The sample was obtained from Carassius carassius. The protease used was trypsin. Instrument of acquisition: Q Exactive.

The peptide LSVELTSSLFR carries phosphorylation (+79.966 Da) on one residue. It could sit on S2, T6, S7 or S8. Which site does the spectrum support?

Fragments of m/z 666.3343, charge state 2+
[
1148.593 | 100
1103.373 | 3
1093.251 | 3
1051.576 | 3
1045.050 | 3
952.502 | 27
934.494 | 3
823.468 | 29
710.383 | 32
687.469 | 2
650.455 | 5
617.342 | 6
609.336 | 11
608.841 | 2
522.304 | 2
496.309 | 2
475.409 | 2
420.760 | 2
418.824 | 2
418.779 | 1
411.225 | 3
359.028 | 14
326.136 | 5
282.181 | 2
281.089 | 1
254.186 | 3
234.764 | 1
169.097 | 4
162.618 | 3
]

site: S2 | peptide: LS[Phospho]VELTSSLFR. ion(s): y6 at 710.383, y7 at 823.468 and y8 at 952.502 | fits: S2 | does not fit: T6. Agreement with y6 at 710.383, y7 at 823.468 and y8 at 952.502 is found for S2 but not for S7. Checked against y6 at 710.383, y7 at 823.468 and y8 at 952.502: S2 fits, no fit for S8.

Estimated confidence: 99%
Marked peaks: y4 at 522.304, y5 at 609.336, y6 at 710.383, y7 at 823.468, y8 at 952.502, y9 at 1051.576, b2 at 281.089, y8-H2O at 934.494, b3-H3PO4 at 282.181, b4-H3PO4 at 411.225, p-H3PO4++ at 617.342